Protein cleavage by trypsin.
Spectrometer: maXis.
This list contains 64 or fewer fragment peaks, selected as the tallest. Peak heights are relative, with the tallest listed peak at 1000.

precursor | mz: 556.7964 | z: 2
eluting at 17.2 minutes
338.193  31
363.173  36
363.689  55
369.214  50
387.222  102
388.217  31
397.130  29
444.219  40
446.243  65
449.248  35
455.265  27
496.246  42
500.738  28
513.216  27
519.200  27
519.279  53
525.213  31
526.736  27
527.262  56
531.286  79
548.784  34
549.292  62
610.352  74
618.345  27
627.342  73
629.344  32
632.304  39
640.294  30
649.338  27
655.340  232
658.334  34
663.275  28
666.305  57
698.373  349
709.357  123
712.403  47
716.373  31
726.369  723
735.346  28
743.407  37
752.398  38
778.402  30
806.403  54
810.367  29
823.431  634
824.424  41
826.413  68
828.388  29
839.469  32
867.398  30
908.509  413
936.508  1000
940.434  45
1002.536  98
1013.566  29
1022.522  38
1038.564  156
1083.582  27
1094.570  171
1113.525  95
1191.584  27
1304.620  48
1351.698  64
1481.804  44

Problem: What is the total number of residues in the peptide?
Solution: The peptide has 10 residues.

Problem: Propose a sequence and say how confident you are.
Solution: WSRPQAPITG
Match confidence: confident

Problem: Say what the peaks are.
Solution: {"363.689": "b6++", "369.214": "y4-H2O", "387.222": "y4", "519.279": "b9++", "527.262": "b4", "655.340": "b5", "698.373": "a6", "726.369": "b6", "806.403": "b7-NH3", "823.431": "b7", "839.469": "y8", "908.509": "y9-H2O", "936.508": "b8"}

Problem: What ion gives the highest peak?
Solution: m/z 936.508 represents b8, namely the first 8 residues (WSRPQAPI), charge 1+.